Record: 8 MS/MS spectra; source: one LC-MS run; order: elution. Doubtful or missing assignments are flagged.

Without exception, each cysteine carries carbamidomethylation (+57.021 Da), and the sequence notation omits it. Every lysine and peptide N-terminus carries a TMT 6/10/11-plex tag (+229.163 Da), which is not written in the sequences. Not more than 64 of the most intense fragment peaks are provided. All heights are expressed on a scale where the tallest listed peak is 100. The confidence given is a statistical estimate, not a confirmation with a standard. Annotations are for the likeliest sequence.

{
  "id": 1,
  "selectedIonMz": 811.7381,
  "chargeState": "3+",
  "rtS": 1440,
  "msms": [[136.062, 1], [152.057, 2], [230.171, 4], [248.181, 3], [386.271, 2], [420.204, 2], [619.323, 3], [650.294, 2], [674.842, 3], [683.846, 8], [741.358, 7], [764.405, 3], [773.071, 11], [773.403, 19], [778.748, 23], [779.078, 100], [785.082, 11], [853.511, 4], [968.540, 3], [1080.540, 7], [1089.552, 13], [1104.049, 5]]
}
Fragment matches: 779.078 (precursor-H3PO4 3+ iso1), 778.748 (precursor-H3PO4 3+), 683.846 (y9 2+), 741.358 (y10 2+), 230.171 (tag ion), 853.511 (b6-H3PO4), 968.540 (b7-H3PO4), 674.842 (y9-H2O 2+), 619.323 (y8 2+), 386.271 (b1), 650.294 (y5), 420.204 (y3)
Candidate: RVALS(ph)DDETKETENMR with an M+1 precursor
Certainty: 90%
Modifications: phosphorylation on S5; Elemental formula: C91[13C]8H169N26[15N]2O38PS

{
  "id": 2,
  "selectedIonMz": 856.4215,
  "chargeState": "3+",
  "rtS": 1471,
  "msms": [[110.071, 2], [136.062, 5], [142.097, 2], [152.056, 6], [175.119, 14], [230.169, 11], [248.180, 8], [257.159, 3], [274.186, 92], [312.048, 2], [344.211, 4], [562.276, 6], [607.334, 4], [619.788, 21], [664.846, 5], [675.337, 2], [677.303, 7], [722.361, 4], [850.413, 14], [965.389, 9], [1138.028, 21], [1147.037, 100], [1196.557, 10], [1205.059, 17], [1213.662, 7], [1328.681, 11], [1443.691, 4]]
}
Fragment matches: 1147.037 (b15 2+), 274.186 (y2), 619.788 (y10 2+), 1138.028 (b15-H2O 2+), 850.413 (precursor-NH3 3+), 175.119 (y1), 230.169 (tag ion), 1328.681 (b7), 677.303 (y11 2+), 1213.662 (b6), 562.276 (y9 2+), 664.846 (b7 2+), 722.361 (b8 2+), 344.211 (b1), 607.334 (b6 2+), 257.159 (y2-NH3), 675.337 (y6)
Candidate: NFSYKDDDRYEQASDVR with an M+1 precursor
Certainty: 90%
Modifications: only the fixed ones; Elemental formula: C105[13C]8H170N28[15N]2O38

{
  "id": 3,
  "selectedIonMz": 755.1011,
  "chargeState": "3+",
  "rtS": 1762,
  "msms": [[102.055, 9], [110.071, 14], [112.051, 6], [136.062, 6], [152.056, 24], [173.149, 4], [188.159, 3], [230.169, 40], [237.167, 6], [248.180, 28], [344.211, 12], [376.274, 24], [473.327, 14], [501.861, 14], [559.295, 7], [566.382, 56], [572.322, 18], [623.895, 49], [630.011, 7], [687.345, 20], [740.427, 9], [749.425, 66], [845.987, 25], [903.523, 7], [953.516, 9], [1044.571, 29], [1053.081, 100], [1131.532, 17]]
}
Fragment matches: 566.382 (y5 2+), 623.895 (y6 2+), 230.169 (tag ion), 845.987 (y10 2+), 376.274 (y1), 687.345 (b4), 572.322 (b3), 1131.532 (b8), 501.861 (y4 2+), 344.211 (b1), 102.055 (imm E)
Candidate: NLDDTIDDEKLRK with an M+1 precursor
Certainty: 99%
Modifications: only the fixed ones; Elemental formula: C89[13C]12H171N22[15N]3O32

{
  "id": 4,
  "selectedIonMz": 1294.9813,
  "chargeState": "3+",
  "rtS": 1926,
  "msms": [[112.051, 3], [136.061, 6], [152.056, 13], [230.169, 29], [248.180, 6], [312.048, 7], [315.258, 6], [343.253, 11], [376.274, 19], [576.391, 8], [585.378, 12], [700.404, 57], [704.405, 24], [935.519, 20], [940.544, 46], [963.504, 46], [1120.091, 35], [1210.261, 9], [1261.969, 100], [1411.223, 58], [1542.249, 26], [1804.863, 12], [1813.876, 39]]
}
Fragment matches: 1411.223 (y19 2+), 700.404 (b4), 940.544 (y10 2+), 963.504 (b7-H3PO4), 1120.091 (y13 2+), 230.169 (tag ion), 704.405 (y8 2+), 935.519 (y6), 376.274 (y1), 585.378 (b3), 343.253 (b1), 576.391 (y3), 315.258 (a1)
Candidate: ILEDHGS(ph)PAGEIDDEDKDKDETETVK with an M+1 precursor
Certainty: 90%
Modifications: phosphorylation on S7; Elemental formula: C151[13C]16H270N35[15N]4O63P

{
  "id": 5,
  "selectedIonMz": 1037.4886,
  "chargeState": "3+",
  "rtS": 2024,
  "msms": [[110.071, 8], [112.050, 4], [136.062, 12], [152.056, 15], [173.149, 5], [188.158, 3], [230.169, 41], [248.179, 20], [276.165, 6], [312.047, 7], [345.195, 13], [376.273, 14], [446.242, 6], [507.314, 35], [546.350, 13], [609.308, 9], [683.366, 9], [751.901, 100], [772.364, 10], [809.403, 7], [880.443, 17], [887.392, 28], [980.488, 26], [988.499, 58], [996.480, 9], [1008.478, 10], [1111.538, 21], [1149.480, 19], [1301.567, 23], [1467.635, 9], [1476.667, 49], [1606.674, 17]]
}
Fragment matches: 751.901 (y8 2+), 230.169 (tag ion), 507.314 (y2), 887.392 (b5), 980.488 (y13 2+), 1301.567 (b18 2+), 1111.538 (y15 2+), 1149.480 (b7), 880.443 (y11 2+), 1606.674 (b12), 376.273 (y1), 345.195 (b1), 772.364 (b4), 1008.478 (y6), 683.366 (y7 2+), 609.308 (b3), 110.071 (imm H), 809.403 (y9 2+), 446.242 (b2)
Candidate: DTYYDFDAEAADHKQEEDMK with an M+2 precursor
Certainty: 99%
Modifications: only the fixed ones; Elemental formula: C127[13C]12H205N28[15N]3O47S

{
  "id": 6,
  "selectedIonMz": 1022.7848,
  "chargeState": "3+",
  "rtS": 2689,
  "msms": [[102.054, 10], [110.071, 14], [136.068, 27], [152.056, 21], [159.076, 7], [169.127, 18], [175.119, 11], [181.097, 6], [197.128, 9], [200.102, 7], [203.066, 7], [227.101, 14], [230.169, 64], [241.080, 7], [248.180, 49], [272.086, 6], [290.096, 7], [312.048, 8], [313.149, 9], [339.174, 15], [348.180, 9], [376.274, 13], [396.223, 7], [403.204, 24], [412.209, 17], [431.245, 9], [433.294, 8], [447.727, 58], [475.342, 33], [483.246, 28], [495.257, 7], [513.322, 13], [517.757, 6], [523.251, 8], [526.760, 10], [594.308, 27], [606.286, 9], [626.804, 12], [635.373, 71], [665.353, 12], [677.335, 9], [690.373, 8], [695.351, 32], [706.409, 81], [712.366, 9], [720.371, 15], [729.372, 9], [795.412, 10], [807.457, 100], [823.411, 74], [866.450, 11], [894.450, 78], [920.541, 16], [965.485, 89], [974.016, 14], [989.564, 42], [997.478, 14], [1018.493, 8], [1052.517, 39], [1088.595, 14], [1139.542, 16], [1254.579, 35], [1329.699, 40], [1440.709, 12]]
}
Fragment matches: 807.457 (y5), 965.485 (b8), 706.409 (y4), 894.450 (b7), 823.411 (b6), 635.373 (y3), 230.169 (tag ion), 989.564 (y7-H3PO4), 1052.517 (b9), 1254.579 (b11), 475.342 (y2), 695.351 (b5), 594.308 (b4), 1139.542 (b10), 920.541 (y6), 866.450 (a7), 795.412 (a6), 431.245 (b3), 690.373 (TACK internal), 200.102 (QA internal), 203.066 (SD internal), 159.076 (AS internal), 290.096 (SSD internal), 272.086 (SSD-H2O internal)
Candidate: GGSYTQAASSDSAQGS(ph)DVS(ph)LTACKV with an M+1 precursor
Certainty: 75%
Close rivals: GGSYTQAASSDS(ph)AQGSDVS(ph)LTACKV with an M+1 precursor (confidence 20%)

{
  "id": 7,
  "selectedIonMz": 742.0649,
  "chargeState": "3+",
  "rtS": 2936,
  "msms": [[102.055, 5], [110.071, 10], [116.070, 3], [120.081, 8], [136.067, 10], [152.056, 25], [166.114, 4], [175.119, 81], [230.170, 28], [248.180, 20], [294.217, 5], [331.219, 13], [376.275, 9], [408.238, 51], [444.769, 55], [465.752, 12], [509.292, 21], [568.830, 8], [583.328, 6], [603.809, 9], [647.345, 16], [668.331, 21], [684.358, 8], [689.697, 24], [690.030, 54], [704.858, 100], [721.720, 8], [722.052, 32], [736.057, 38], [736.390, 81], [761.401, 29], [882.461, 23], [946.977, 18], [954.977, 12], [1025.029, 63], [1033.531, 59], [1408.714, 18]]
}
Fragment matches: 704.858 (b7 2+), 736.390 (precursor-NH3 3+ iso1), 175.119 (y1), 1025.029 (b12 2+), 444.769 (b3 2+), 408.238 (y6 2+), 736.057 (precursor-NH3 3+), 761.401 (b8 2+), 230.170 (tag ion), 882.461 (b10 2+), 509.292 (b4 2+), 668.331 (y10 2+), 1408.714 (b7), 946.977 (b11 2+), 647.345 (b6 2+), 331.219 (y2), 465.752 (y7 2+), 603.809 (y9 2+), 120.081 (imm F), 294.217 (b1 2+), 102.055 (imm E), 166.114 (y2 2+)
Candidate: KWDEFEDILEERR with an M+1 precursor
Certainty: 99%
Modifications: only the fixed ones; Elemental formula: C94[13C]8H157N23[15N]2O30

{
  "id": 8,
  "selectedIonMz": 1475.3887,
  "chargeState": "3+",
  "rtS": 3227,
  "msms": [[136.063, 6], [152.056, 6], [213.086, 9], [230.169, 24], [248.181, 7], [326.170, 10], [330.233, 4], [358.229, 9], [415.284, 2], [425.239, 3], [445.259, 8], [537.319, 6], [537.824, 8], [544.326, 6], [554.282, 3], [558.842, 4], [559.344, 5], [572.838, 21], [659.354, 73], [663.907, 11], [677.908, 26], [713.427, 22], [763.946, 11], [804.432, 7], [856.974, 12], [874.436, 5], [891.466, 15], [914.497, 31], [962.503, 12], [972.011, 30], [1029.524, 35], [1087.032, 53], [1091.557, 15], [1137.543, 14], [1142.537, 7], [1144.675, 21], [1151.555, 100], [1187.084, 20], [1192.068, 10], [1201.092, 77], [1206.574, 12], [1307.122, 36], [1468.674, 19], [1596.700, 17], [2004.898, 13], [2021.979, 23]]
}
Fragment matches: 1151.555 (b18 2+), 1201.092 (b19 2+), 659.354 (b4), 1087.032 (b17 2+), 1307.122 (b21 2+), 1029.524 (b16 2+), 914.497 (b14 2+), 972.011 (b15 2+), 677.908 (b9 2+), 230.169 (tag ion), 713.427 (b10 2+), 572.838 (b7 2+), 1144.675 (b7), 891.466 (y6), 1091.557 (y8), 962.503 (y7), 1206.574 (y9), 856.974 (b13 2+), 763.946 (b11 2+), 1192.068 (b19-H2O 2+), 326.170 (EVP internal), 213.086 (PD internal), 358.229 (b1), 537.824 (b6 2+ iso1), 445.259 (b2), 1142.537 (b18-H2O 2+), 804.432 (y5), 537.319 (b6 2+), 544.326 (b3), 874.436 (y6-NH3), 330.233 (a1), 554.282 (PDLVE internal), 425.239 (VPDL internal), 415.284 (GK internal)
Candidate: QSVDGKAPLATGEDDDDEVPDLVENFDEASKNEAN with an M+3 precursor
Certainty: 55%
Close rivals: QSVDGKAPLATGEDDDDEVPDLVEN(deam)FDEASKNEAN with an M+2 precursor (confidence 40%)

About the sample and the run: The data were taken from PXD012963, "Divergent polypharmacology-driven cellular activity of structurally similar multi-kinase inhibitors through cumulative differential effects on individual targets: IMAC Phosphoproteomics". Source organism: Homo sapiens. Digestion protease: trypsin. Mass spectrometer: Q Exactive.